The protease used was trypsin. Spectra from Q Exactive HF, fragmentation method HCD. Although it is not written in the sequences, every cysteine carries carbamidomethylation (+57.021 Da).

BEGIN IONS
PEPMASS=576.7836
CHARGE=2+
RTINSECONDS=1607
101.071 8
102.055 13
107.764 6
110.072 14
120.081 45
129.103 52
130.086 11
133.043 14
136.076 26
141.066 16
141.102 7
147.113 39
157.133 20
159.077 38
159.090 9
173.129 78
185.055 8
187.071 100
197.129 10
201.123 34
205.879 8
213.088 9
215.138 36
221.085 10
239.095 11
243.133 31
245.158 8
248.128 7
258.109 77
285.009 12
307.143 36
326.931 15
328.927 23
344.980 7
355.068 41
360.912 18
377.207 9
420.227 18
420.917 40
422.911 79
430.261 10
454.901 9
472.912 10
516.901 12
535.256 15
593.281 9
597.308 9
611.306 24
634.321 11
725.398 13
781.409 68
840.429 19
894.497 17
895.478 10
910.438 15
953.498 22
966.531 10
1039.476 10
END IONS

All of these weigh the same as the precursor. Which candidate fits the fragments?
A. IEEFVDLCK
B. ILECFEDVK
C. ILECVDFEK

A. Tally of matched b and y ions: 8 for A, 2 for B and 2 for C.

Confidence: firm, 99%
Fragment ions: 129.103 (y1-H2O) | 120.081 (immonium F) | 147.113 (y1) | 215.138 (a2) | 307.143 (y2) | 243.133 (b2) | 420.227 (y3) | 535.256 (y4) | 910.438 (y7) | 133.043 (immonium C(cam)) | 102.055 (immonium E) | 130.086 (y1-NH3) | 634.321 (y5) | 1039.476 (y8)